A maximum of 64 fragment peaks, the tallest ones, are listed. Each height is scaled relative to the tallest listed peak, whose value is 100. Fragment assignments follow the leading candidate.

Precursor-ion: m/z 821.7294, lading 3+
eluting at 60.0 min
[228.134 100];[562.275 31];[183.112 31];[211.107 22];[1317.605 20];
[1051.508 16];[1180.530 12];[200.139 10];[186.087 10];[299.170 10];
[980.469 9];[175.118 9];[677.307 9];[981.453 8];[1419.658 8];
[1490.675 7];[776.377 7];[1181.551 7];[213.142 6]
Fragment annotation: 175.12 (y1 +R), 562.28 (y4 +QMQ), 677.31 (y5 +D), 776.38 (y6 +V), 980.47 (y8 +GF), 1051.51 (y9 +A), 1180.53 (y10 +E), 1317.61 (y11 +H), 228.13 (b2 +IN), 299.17 (b3 +A), 211.11 (b2-NH3), 200.14 (a2), 186.09 (int. NA)
Best hit: INAGGTTVLM(ox)ATHEAGFVDQMQR - probable
Calculated mass: 2462.1682 Da; Precursor error: -0.8 ppm; Bonds covered: 10 of 22; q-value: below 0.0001; Protein: Cell division ATP-binding protein FtsE (ftsE, A0A4Y4B7T2); Residues: 184-206; Observed mass: 2462.166 Da; Order taken from the database: I1-N2, G4-T12, G16-F17, Q20-Q22

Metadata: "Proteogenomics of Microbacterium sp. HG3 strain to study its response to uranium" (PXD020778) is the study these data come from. The sample was prepared from Microbacterium sp. Recorded for this sample: strain: HG3. Cleavage enzyme: trypsin. Instrument: Q Exactive HF.